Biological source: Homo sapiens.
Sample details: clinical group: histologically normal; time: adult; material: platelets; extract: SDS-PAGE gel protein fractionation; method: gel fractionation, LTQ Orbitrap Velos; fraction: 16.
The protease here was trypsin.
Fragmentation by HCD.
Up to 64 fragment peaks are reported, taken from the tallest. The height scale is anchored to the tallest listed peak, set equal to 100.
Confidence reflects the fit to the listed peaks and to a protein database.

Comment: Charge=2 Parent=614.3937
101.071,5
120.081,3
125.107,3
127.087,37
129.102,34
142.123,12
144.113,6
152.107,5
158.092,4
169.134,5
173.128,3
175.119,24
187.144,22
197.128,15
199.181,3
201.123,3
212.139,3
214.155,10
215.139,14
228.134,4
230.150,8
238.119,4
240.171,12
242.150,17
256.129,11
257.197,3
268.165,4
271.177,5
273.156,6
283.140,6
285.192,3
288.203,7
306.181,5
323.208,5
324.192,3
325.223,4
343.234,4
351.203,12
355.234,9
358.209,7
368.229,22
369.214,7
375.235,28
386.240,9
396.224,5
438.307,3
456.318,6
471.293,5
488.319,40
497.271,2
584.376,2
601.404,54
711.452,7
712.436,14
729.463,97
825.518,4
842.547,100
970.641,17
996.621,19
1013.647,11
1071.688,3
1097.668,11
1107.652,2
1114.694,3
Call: LTK(+43.01)LQILSLR 0.95; else (+43.01)-LTKLQILSLR 0.05
Modified residues: carbamylation on K3 | Error: +1.5 ppm | Explained intensity: 72% | Backbone bonds with an ion: 9 of 9 | Organism: Homo sapiens | Stretches of unproven order: none
Assignments (top candidate): 842.55 y7, 729.46 y6, 601.40 y5, 488.32 y4, 375.24 y3, 175.12 y1, 187.14 a2, 368.23 b3-H2O, 996.62 y8-NH3, 242.15 int LQ, 197.13 b2-H2O, 712.44 y6-NH3, 215.14 b2, 1013.65 y8, 1097.67 y9-NH3, 214.16 int LQ-CO, 386.24 b3, 355.23 int LQI, 369.21 b3-NH3, 711.45 y6-H2O, 358.21 y3-NH3, 288.20 y2, 273.16 int TK(+43.01), 271.18 y2-NH3, 101.07 Q immonium, 471.29 y4-NH3, 825.52 y7-NH3, 158.09 y1-NH3, 173.13 int LS-CO, 257.20 int K(+43.01)L-CO, 201.12 int LS, 1114.69 y9, 285.19 int K(+43.01)L, 584.38 y5-NH3